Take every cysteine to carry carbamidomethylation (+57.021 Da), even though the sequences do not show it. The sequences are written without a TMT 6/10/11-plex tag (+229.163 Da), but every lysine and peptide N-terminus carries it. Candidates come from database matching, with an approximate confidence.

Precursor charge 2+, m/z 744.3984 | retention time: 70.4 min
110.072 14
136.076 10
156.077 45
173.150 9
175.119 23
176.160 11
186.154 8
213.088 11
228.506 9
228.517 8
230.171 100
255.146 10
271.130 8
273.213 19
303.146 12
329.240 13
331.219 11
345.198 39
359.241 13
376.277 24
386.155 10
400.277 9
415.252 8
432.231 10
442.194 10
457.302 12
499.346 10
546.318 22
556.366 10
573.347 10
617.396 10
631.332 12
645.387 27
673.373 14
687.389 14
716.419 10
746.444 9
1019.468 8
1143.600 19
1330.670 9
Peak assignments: y1 376.277; y4 746.444; y8 1143.600; b1 345.198; whole tag 230.171
Top hit: DPENGPSWK
Certainty: fairly confident
PTMs: only the fixed ones; Elemental formula: C61[13C]8H104N14[15N]2O20; Calculated mass: 1486.7822 Da; Intensity explained: 30%; Bonds covered: 3 of 8; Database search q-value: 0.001; Protein: Putative magnesium-dependent phosphatase YER134C (YER134C, P40081); Position in protein: 160-168; Neutral mass: 1486.782 Da

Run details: Taxonomy: Saccharomyces cerevisiae. Conditions of this sample: strain: BY4743 (diploid); material: isolated nuclei. The digesting enzyme was trypsin. The mass spectrometer used for acquisition was Q Exactive.